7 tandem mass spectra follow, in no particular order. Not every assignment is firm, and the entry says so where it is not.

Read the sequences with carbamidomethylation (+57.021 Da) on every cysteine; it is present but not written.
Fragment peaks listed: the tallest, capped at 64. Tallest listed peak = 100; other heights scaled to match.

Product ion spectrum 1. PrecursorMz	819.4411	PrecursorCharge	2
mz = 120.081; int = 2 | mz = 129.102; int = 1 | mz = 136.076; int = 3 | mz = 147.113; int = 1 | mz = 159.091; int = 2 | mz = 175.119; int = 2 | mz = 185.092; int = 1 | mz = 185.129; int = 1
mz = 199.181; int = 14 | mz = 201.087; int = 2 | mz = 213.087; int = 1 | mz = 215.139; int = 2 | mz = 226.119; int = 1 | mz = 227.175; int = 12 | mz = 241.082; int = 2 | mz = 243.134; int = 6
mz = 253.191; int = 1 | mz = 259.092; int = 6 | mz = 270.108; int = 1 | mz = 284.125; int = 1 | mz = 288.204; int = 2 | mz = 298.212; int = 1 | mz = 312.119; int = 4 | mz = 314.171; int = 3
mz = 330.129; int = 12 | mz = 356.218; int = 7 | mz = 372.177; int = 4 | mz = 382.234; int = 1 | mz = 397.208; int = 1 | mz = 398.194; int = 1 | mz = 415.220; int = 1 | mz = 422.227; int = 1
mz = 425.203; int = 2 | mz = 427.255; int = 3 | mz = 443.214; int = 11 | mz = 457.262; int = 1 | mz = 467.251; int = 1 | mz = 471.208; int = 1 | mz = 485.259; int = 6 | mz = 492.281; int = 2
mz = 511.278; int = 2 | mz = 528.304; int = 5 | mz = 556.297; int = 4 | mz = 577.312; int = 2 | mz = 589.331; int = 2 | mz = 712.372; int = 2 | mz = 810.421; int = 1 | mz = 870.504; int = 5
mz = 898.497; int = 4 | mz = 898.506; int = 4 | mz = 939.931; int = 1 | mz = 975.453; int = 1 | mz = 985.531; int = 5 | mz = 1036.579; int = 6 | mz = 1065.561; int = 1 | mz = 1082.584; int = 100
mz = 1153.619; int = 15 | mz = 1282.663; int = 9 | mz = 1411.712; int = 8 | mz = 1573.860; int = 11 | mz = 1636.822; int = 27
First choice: LLEEAPS[Formyl]PALTAELR 85%
Modifications: formylation on S7 | Backbone bonds with an ion: 9 of 14 | Measured neutral mass: 1636.868 Da
Marked peaks: y1 175.119, internal PS[Formyl]-CO 185.092, internal AL 185.129, a2 199.181, internal EA 201.087, internal PS[Formyl] 213.087, internal LT 215.139, b2 227.175, internal EE-H2O 241.082, internal LE 243.134, internal EE 259.092, internal APS[Formyl] 284.125, y2 288.204, internal EEA-H2O 312.119, internal AEL 314.171, internal EEA 330.129, b3 356.218, internal LEE 372.177, internal S[Formyl]PAL 397.208, internal LTAE 415.220, internal LEEA 443.214, b4-H2O 467.251, b4 485.259, a5 528.304, b5 556.297, y11^2 577.312, y5 589.331, y8 870.504, y9 985.531, y10-NH3 1065.561, y10 1082.584, y11 1153.619, y12 1282.663, y13 1411.712

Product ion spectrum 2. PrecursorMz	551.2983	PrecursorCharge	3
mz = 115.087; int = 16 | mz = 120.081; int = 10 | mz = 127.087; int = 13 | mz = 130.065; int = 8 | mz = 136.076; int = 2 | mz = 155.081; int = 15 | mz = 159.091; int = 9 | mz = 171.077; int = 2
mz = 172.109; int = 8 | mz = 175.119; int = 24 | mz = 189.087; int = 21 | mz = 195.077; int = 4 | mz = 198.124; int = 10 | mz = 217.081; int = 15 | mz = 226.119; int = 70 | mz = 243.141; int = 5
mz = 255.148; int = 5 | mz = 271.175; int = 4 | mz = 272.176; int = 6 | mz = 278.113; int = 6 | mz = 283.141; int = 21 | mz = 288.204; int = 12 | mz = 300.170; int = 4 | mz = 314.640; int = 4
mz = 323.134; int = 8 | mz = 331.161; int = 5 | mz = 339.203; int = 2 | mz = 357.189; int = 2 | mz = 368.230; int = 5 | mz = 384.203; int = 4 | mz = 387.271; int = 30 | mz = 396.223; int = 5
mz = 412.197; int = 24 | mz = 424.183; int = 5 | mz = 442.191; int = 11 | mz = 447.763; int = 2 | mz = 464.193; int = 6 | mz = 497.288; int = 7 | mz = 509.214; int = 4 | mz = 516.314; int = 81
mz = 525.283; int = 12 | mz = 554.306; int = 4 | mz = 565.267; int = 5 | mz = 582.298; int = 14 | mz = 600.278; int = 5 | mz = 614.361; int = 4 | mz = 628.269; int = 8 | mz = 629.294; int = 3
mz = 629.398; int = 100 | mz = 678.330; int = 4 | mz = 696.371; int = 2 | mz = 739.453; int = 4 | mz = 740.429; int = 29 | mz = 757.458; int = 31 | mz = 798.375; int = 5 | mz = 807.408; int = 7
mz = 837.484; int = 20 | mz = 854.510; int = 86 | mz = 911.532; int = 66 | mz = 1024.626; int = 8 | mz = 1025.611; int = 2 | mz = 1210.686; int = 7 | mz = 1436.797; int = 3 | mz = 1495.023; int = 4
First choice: [Formyl]-TSPQWLGPQIEVIR 40% or TS[Formyl]PQWLGPQIEVIR 20% or T[Formyl]SPQWLGPQIEVIR 10%
The site of the modification is ambiguous.
Measured neutral mass: 1650.873 Da
Marked peaks (best match): internal GP-CO 127.087, internal GP 155.081, immonium W 159.091, y1 175.119, a2 189.087, internal PQ-CO 198.124, b2 217.081, internal PQ 226.119, y2-NH3 271.175, internal WL-CO 272.176, internal GPQ 283.141, y2 288.204, internal WL 300.170, internal PQI 339.203, internal WLG 357.189, y3 387.271, internal LGPQ 396.223, internal PQW 412.197, b4-H2O 424.183, b4 442.191, y4 516.314, internal PQWL 525.283, a5 600.278, b5 628.269, y5 629.398, y6-H2O 739.453, y6-NH3 740.429, y6 757.458, b7 798.375, y7-NH3 837.484, y7 854.510, y8 911.532, y9 1024.626, y10 1210.686

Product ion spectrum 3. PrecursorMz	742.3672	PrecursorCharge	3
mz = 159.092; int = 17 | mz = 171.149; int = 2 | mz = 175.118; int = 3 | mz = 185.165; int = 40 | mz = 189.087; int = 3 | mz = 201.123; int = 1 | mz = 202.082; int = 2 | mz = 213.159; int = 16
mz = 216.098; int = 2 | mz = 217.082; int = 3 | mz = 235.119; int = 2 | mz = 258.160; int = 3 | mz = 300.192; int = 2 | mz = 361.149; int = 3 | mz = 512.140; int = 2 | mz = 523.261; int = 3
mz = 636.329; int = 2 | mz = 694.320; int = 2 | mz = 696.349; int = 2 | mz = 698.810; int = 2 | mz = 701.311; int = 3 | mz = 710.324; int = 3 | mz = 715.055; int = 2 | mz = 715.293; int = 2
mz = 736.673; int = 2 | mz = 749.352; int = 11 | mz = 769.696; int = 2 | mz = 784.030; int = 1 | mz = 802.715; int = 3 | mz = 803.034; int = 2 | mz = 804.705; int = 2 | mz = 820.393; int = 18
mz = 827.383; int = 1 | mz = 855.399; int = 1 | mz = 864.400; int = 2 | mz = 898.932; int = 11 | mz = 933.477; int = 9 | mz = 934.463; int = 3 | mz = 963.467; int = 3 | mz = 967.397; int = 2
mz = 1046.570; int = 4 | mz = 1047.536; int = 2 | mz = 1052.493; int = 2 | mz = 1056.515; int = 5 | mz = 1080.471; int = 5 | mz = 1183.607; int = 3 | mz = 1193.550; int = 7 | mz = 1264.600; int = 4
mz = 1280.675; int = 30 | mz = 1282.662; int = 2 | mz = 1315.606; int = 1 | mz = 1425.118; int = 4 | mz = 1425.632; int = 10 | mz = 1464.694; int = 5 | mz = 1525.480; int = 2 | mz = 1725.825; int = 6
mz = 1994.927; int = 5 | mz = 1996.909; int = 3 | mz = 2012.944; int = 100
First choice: IVSEAD[Dehydrated]GYQPHLIAPEQGYR 85%
Modifications: dehydration on D6 | Backbone bonds with an ion: 13 of 19 | Measured neutral mass: 2224.080 Da
Marked peaks: y1 175.118, a2 185.165, internal SE-CO 189.087, b2 213.159, internal SE 217.082, internal PH 235.119, b3 300.192, y4 523.261, y12-NH3^2 696.349, y6 749.352, y7 820.393, y16^2 898.932, y8 933.477, y17^2 963.467, y9 1046.570, y19^2 1056.515, y10 1183.607, y11 1280.675, y15 1725.825, y18-H2O 1994.927, y18 2012.944

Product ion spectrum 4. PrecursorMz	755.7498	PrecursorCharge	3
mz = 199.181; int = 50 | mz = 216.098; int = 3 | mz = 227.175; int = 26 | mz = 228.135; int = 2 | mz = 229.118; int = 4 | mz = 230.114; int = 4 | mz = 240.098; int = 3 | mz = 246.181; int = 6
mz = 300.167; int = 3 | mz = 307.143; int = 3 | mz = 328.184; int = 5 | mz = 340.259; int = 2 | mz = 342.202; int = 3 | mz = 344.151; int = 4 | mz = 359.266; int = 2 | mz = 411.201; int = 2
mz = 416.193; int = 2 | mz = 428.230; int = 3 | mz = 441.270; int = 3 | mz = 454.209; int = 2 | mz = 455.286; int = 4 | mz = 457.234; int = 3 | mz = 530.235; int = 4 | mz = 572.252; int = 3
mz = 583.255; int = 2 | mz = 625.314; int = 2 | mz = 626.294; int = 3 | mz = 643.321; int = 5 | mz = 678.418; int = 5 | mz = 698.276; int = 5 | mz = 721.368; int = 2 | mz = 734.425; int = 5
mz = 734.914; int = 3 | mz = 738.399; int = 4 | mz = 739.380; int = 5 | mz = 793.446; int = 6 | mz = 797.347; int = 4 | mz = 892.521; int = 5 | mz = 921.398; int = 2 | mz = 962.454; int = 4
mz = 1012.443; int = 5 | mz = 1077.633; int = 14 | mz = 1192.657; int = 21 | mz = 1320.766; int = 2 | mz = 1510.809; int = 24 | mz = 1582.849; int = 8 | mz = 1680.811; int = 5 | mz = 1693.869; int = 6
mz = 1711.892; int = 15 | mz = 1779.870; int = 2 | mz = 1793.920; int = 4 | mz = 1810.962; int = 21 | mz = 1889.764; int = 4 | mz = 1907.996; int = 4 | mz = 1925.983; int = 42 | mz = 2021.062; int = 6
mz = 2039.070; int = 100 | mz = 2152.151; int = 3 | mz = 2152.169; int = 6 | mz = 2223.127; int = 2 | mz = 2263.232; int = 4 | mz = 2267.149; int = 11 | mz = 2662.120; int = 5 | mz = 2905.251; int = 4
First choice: LILDVEDFKN[Deamidated]GKVDTAFIVK 99%
Modifications: deamidation on N10 | Backbone bonds with an ion: 13 of 19 | Measured neutral mass: 2264.228 Da
Marked peaks: a2 199.181, b2 227.175, internal LD 229.118, y2 246.181, internal LDV 328.184, b3 340.259, internal ILD 342.202, y3 359.266, internal ILDV 441.270, b4 455.286, y6 678.418, y7 793.446, y8 892.521, y10 1077.633, y11 1192.657, y14 1582.849, y15-H2O 1693.869, y15 1711.892, y16-NH3 1793.920, y16 1810.962, y17 1925.983, y18-H2O 2021.062, y18 2039.070, y19 2152.151

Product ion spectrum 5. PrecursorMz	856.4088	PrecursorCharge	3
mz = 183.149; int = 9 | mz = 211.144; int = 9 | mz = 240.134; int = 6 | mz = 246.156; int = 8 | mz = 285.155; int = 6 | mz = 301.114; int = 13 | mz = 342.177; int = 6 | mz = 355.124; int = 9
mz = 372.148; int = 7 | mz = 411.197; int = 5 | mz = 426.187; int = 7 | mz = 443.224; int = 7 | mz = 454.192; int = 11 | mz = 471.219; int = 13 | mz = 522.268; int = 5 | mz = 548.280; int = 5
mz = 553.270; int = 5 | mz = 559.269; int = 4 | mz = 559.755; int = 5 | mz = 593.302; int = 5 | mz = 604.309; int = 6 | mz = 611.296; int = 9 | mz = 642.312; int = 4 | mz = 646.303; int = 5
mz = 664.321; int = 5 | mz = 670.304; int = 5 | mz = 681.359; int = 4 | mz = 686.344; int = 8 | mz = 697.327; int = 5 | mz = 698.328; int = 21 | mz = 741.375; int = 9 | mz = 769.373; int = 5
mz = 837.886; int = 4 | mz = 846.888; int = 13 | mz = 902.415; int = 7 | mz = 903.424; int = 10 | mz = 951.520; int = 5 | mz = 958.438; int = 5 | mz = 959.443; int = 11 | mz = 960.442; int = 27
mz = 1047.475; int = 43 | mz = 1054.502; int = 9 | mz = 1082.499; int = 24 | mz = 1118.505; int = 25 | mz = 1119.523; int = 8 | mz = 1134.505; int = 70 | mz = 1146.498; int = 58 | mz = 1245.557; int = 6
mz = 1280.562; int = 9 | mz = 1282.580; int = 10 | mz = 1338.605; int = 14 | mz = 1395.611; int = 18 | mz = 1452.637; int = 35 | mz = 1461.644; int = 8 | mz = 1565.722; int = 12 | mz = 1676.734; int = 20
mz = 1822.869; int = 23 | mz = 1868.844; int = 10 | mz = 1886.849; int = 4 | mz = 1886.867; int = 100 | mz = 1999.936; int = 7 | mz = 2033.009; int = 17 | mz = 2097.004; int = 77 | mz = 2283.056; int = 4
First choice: VANGEPLPLSQSEVPM[Oxidation]S[Formyl]GHAFEAR 85%
Modifications: oxidation on M16 and formylation on S17 | Backbone bonds with an ion: 13 of 23 | Measured neutral mass: 2566.205 Da
Marked peaks: y2 246.156, b3 285.155, internal NGE 301.114, b4 342.177, internal ANGE 372.148, a5 443.224, b5-NH3 454.192, b5 471.219, y4 522.268, y5 593.302, internal PLSQSE 642.312, b7-NH3 664.321, b7 681.359, y7-H2O 769.373, y8 902.415, y10-CH4SO 1082.499, y10 1146.498, y11 1245.557, y13 1461.644, y15 1676.734, y17-CH4SO 1822.869, y17-H2O 1868.844, y17 1886.867, y18 1999.936, y19-CH4SO 2033.009, y19 2097.004, y21 2283.056

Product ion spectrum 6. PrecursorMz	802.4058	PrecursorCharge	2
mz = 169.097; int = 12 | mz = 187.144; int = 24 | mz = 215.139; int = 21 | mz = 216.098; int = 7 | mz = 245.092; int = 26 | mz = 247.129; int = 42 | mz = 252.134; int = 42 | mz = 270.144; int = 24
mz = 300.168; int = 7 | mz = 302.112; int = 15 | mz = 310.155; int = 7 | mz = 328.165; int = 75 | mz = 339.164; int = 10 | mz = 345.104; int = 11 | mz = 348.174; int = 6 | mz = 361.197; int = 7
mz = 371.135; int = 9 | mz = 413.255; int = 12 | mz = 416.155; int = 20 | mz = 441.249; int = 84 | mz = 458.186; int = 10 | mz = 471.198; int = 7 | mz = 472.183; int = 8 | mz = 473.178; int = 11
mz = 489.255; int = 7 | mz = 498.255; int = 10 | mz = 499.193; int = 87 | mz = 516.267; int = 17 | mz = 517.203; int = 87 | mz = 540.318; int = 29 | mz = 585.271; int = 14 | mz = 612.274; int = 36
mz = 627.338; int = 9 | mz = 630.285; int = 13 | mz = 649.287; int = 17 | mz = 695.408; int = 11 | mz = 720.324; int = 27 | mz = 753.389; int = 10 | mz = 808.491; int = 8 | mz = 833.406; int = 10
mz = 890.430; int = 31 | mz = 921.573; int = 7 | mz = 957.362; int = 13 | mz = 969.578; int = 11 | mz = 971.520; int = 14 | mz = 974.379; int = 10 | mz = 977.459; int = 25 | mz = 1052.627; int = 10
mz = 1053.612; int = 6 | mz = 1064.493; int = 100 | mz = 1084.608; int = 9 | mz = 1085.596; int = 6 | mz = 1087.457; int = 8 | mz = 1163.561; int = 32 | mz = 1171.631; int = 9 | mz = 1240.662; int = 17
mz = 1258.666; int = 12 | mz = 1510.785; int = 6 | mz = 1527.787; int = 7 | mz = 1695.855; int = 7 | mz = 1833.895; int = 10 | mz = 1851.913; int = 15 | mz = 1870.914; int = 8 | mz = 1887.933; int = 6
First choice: [Formyl]-LWLVSSGLACGAWR 90%
Modifications: formylation on the N-terminus | Backbone bonds with an ion: 10 of 13 | Measured neutral mass: 1602.797 Da
Marked peaks: a2 300.168, b2-H2O 310.155, b2 328.165, y2 361.197, a3 413.255, b3 441.249, y4 489.255, b4 540.318, y5 649.287, y6 720.324, b7-H2O 753.389, y7 833.406, y8 890.430, y9 977.459, y10 1064.493, y11 1163.561

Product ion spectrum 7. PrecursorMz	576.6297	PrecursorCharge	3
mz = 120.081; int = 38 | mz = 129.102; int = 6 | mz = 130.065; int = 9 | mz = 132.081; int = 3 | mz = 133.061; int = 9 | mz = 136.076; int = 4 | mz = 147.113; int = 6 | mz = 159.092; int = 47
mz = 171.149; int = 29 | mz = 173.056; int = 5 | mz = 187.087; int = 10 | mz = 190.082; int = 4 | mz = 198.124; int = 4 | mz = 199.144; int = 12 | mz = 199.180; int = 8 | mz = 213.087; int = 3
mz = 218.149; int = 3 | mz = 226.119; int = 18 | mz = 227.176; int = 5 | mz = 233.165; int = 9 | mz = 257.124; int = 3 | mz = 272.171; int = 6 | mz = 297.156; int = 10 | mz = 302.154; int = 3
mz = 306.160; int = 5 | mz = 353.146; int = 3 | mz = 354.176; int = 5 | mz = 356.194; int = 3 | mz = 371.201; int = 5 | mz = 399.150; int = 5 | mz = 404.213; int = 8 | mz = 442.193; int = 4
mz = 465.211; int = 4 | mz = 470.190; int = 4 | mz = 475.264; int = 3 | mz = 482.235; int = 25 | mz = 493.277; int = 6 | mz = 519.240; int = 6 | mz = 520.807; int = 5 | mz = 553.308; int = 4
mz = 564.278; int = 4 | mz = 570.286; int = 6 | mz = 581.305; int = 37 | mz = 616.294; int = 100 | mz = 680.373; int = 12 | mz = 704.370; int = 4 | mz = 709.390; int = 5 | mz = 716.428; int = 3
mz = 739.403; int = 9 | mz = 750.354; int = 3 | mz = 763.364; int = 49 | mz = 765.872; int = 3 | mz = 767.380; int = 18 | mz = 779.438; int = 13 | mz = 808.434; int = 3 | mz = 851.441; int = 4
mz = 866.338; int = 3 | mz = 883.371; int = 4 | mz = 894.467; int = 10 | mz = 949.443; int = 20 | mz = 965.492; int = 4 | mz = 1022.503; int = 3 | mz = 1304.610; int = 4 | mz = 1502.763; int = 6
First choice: VVPQAGQVWFPDS[Formyl]AAK 85%
Modifications: formylation on S13 | Backbone bonds with an ion: 10 of 15 | Measured neutral mass: 1726.867 Da
Marked peaks: immonium F 120.081, y1-H2O 129.102, y1 147.113, immonium W 159.092, a2 171.149, internal PQ-CO 198.124, b2 199.144, internal PD 213.087, y2 218.149, internal PQ 226.119, internal QAG 257.124, internal PQA 297.156, internal PQAG 354.176, internal AGQV 356.194, internal PDS[Formyl]A 399.150, y4 404.213, internal PDS[Formyl]AA 470.190, internal PQAGQ 482.235, y5 519.240, internal PQAGQV 581.305, y6 616.294, b7 680.373, y7 763.364, b8 779.438, y8 949.443, y12 1304.610

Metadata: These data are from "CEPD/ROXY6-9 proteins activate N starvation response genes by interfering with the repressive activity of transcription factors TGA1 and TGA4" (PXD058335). The sample under study is from Arabidopsis thaliana. Proximity labeling (TurboID) was used to identify proteins near the glutaredoxin-like protein ROXY9/CEPD in Arabidopsis roots, to understand how CEPDs activate nitrogen starvation response genes through TGA1/TGA4 transcription factors. Roots from UBQ10:HA2-TurboID-ROXY9 lines (cepd quadruple mutant background) and a UBQ10:HA2-TurboID control line, grown under full-nutrition or full-to-low nitrogen transfer regimes, were biotin-labeled in 4 independent experiments. Enzymatic digestion was performed using trypsin. The instrument in this experiment was Q Exactive HF. The software merged each recognised isotope cluster into one peak at charge 1.